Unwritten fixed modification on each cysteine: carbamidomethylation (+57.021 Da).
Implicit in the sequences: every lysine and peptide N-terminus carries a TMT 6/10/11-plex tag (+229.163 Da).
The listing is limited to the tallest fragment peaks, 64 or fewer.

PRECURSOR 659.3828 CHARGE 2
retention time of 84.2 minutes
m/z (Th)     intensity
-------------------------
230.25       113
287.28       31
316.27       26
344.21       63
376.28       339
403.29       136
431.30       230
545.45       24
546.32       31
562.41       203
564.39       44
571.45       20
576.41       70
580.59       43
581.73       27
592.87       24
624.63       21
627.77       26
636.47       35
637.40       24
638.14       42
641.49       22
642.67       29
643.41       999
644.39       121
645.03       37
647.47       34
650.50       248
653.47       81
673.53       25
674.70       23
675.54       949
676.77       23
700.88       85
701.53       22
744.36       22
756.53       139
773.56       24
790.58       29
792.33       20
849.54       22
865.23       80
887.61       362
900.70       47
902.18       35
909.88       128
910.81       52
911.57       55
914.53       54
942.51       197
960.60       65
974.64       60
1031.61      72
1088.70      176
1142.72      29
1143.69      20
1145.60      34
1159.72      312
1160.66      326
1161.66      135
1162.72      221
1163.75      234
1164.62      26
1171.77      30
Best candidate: GGSPDLWK
Confidence: 0.99
Runners-up: none
Modified residues: only the fixed ones
Theoretical neutral mass: 1316.7494 Da
Mass error: +1.2 ppm
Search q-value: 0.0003
Protein: Chromosome alignment-maintaining phosphoprotein 1 (CHAMP1, Q96JM3)
Location: 474-481
Taxon: Homo sapiens
Neutral mass: 1316.751 Da
Ions assigned:
- y1, 376.28
- y2, 562.41
- y3, 675.54
- y4, 790.58
- y5, 887.61
- y6, 974.64
- y7, 1031.61
- b1, 287.28
- b2, 344.21
- b3, 431.30
- b5, 643.41
- b6, 756.53
- b7, 942.51
- y2-NH3, 545.45
- y4-NH3, 773.56
- a2, 316.27
- a3, 403.29
- a7, 914.53
- parent-H2O(2+), 650.50
- b5 isotope, 644.39

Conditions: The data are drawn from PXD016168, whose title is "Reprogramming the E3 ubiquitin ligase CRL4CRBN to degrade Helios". Organism(s): Homo sapiens. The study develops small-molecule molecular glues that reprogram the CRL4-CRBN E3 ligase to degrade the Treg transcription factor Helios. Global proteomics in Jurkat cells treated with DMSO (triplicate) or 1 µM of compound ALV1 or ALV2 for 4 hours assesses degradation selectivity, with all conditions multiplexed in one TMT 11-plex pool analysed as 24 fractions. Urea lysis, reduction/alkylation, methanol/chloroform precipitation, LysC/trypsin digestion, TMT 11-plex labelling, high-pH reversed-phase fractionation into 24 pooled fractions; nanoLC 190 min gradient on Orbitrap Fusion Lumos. Sample conditions: run type: fraction series; strain: Jurkat; material: cells; health: T-cell acute lymphoblastic leukemia cell line; time: 4 hours; tmt channels: vehicle (DMSO) x3, ALV1 1 µM, ALV2 1 µM; fraction: 13. Protease: trypsin. The instrument was Orbitrap Fusion Lumos, and the fragmentation method was CID. Fragment tolerance: 0.5 m/z.